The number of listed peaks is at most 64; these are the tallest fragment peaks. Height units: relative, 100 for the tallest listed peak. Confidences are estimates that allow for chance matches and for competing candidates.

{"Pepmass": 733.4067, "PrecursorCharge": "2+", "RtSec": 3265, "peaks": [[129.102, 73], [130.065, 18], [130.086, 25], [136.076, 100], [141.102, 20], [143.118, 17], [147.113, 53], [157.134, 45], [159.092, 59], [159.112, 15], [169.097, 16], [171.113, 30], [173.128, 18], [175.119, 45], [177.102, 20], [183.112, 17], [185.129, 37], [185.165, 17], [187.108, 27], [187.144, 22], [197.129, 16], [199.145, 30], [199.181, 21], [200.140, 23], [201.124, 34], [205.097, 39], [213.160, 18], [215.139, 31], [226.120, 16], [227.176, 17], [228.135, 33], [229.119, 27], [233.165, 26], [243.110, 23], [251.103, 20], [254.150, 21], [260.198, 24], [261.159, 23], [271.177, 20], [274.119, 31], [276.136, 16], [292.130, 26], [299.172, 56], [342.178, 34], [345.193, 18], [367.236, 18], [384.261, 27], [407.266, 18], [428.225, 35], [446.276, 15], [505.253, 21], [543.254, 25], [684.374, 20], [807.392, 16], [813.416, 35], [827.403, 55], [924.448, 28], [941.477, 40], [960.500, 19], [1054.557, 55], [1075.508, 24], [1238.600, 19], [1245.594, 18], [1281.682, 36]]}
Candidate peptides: {"LAGGLLQENYFLK": 0.99}
Molecular formula: C69H108N16O19; Theoretical neutral mass: 1464.7977 Da; Explained intensity: 38%; Precursor neutral mass: 1464.799 Da
Peak identities: 129.102 (y1-H2O), 130.086 (y1-NH3), 136.076 (immonium Y), 147.113 (y1), 157.134 (a2), 185.129 (b2), 228.135 (int(GGL)), 260.198 (y2), 271.177 (a4), 299.172 (b4), 407.266 (y3), 684.374 (y5), 813.416 (y6), 924.448 (y7-NH3), 941.477 (y7), 1054.557 (y8), 1281.682 (y11)

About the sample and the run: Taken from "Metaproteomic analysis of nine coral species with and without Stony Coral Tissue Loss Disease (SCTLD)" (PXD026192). Sample details: organism: Pseudodiploria strigosa; material: coral nubbin (tissue with skeleton). The peptides result from digestion with trypsin. The instrument was Orbitrap Fusion Lumos.